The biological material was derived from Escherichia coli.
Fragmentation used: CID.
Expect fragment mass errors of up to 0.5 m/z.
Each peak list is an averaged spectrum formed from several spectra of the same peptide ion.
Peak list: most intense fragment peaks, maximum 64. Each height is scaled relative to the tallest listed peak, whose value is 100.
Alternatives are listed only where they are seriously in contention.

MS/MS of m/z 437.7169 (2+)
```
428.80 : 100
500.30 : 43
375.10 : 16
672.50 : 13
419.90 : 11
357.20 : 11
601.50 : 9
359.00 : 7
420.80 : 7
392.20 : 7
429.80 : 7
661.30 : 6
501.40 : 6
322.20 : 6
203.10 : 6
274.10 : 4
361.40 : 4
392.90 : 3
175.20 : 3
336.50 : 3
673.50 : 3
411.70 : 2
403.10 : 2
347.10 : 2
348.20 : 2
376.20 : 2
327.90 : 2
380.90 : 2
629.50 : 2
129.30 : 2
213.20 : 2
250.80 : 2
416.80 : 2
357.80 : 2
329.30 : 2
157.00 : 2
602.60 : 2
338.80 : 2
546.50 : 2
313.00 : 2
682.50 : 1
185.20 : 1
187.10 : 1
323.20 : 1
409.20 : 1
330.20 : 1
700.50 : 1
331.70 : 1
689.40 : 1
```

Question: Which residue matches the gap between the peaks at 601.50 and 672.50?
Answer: Taking the difference yields 71.00, in agreement with alanine (A), residue mass 71.04.

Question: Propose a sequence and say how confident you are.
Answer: SDATPEVR, 99%

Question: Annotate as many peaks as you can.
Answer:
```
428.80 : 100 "precursor-18^2"
500.30 : 43 "y4"
375.10 : 16 "b4"
672.50 : 13 "y6"
419.90 : 11 "n/a"
357.20 : 11 "b4-18"
601.50 : 9 "y5"
359.00 : 7 "n/a"
420.80 : 7 "n/a"
392.20 : 7 "n/a"
429.80 : 7 "n/a"
661.30 : 6 "n/a"
501.40 : 6 "y4 iso1"
322.20 : 6 "n/a"
203.10 : 6 "b2"
274.10 : 4 "n/a"
361.40 : 4 "n/a"
392.90 : 3 "n/a"
175.20 : 3 "n/a"
336.50 : 3 "n/a"
673.50 : 3 "y6 iso1"
411.70 : 2 "n/a"
403.10 : 2 "y3"
347.10 : 2 "n/a"
348.20 : 2 "n/a"
376.20 : 2 "b4 iso1"
327.90 : 2 "n/a"
380.90 : 2 "n/a"
629.50 : 2 "n/a"
129.30 : 2 "n/a"
213.20 : 2 "n/a"
250.80 : 2 "n/a"
416.80 : 2 "n/a"
357.80 : 2 "n/a"
329.30 : 2 "n/a"
157.00 : 2 "n/a"
602.60 : 2 "y5 iso1"
338.80 : 2 "n/a"
546.50 : 2 "n/a"
313.00 : 2 "n/a"
682.50 : 1 "n/a"
185.20 : 1 "n/a"
187.10 : 1 "n/a"
323.20 : 1 "n/a"
409.20 : 1 "n/a"
330.20 : 1 "n/a"
700.50 : 1 "n/a"
331.70 : 1 "n/a"
689.40 : 1 "n/a"
```

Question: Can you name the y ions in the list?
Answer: y3, y4, y5 and y6.

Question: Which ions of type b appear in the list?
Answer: b2 and b4.

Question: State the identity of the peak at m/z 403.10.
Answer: The signal at m/z 403.10 corresponds to y3, namely the last 3 residues (EVR), charge 1+.

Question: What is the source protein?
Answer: Probable pyruvate-flavodoxin oxidoreductase (ydbK, P52647), residues 918 to 925.